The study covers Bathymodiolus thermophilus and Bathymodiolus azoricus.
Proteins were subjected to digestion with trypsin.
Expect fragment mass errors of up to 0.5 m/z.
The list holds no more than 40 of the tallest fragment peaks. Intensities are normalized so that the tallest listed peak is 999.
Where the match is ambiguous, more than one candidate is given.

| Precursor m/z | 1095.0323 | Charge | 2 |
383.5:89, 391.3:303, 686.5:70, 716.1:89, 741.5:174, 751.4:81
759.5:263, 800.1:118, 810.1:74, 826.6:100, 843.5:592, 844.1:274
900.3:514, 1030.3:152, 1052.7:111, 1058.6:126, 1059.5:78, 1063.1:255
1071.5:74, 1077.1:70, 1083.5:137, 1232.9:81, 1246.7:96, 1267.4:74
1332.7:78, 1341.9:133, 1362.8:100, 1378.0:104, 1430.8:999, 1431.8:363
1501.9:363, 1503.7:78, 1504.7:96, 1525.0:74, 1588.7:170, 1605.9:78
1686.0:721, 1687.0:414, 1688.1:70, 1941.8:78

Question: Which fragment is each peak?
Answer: 686.5 = y6, 1058.6 = y9 +EEN, 1430.8 = y12 +PQF, 716.1 = y12^2, 1501.9 = y13 +A, 751.4 = y13^2, 1588.7 = y14 +S, 1686.0 = y15 +P, 843.5 = y15^2, 900.3 = y16^2 +L, 391.3 = b3 +M[+15.9949]GW, 759.5 = b7, 1503.7 = b13, 1941.8 = b17, 741.5 = b7-H2O, 1059.5 = y9 isotope, 1431.8 = y12 isotope, 1687.0 = y15 isotope

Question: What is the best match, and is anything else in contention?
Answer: M[+15.9949]GWLPSAPQFEENPLEVTK
Reliability: highly likely, 95%
Not ruled out: none

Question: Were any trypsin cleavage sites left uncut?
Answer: There are none.

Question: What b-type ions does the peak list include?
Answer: b3, b7, b13 and b17.

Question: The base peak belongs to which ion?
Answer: The m/z 1430.8 peak is y12, meaning the last 12 residues (PQFEENPLEVTK), charge 1+.

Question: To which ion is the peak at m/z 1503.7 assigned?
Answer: The ion observed at m/z 1503.7 is b13. It represents the first 13 residues (MGWLPSAPQFEEN), charge 1+.